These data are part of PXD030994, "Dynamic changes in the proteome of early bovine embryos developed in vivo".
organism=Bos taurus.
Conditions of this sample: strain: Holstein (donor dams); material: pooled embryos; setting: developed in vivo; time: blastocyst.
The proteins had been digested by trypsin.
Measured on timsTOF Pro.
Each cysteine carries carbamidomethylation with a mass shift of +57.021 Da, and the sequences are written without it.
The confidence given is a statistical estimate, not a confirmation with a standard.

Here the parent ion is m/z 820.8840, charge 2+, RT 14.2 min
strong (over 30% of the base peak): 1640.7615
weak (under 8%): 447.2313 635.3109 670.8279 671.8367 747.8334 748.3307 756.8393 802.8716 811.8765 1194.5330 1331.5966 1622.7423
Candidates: {"NADGTIRYDSTHYK": "90%"}
Modifications: none; Calculated mass: 1639.7590 Da; Error: -3.4 ppm; Explained intensity: 90%; Backbone bonds with an ion: 5 of 13; Protein match: Aldo-keto reductase family 1 member A1 (AKR1A1, Q3ZCJ2); Precursor neutral mass: 1639.753 Da
Explained peaks: 447.2313 (y3) | 635.3109 (y5) | 670.8279 (y11^2) | 747.8334 (b13^2) | 811.8765 (p-H2O^2) | 1194.5330 (b11) | 1331.5966 (b12) | 1640.7615 (p)